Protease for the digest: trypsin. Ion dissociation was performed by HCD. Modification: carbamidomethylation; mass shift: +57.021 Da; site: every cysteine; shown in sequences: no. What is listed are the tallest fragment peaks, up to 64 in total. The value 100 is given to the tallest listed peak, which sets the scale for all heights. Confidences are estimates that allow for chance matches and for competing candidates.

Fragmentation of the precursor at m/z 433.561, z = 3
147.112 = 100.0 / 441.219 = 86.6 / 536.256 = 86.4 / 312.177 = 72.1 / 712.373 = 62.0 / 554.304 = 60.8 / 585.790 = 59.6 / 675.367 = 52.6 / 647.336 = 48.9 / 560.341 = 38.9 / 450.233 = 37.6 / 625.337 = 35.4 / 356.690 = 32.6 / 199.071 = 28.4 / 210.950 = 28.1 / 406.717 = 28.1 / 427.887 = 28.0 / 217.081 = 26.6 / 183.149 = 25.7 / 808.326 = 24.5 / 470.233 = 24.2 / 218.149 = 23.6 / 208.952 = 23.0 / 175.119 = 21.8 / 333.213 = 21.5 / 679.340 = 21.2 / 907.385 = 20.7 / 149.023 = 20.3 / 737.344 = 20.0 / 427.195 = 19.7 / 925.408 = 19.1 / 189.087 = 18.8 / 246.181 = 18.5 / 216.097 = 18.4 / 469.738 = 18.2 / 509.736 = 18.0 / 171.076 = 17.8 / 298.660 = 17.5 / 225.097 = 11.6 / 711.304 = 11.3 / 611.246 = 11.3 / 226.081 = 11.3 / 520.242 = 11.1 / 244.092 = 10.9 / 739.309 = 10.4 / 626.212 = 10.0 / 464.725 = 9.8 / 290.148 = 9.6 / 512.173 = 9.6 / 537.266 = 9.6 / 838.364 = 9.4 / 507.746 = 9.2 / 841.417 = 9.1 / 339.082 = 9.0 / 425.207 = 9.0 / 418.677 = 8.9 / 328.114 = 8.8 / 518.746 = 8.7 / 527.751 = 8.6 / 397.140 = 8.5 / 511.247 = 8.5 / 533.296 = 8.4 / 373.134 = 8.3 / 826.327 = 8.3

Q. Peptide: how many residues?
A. The peptide has 13 residues.

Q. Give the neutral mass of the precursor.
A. 1297.661 Da, from (m/z − 1.00728) × 3.

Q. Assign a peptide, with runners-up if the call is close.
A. KVGDSHN[Deamidated]GGISVK
Confidence in the match: 99%

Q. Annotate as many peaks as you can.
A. y1 (147.11), y2 (246.18), y3 (333.21), y8++ (406.72), b9-NH3++ (418.68), b9++ (427.20), precursor-NH3+++ (427.89), y9++ (450.23), y10++ (507.75), y11++ (536.26), y6 (560.34), y12++ (585.79), y7 (675.37)

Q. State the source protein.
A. YCE I like family protein (Bd2001, Q6MLK7, Bdellovibrio bacteriovorus), residues 39 to 51.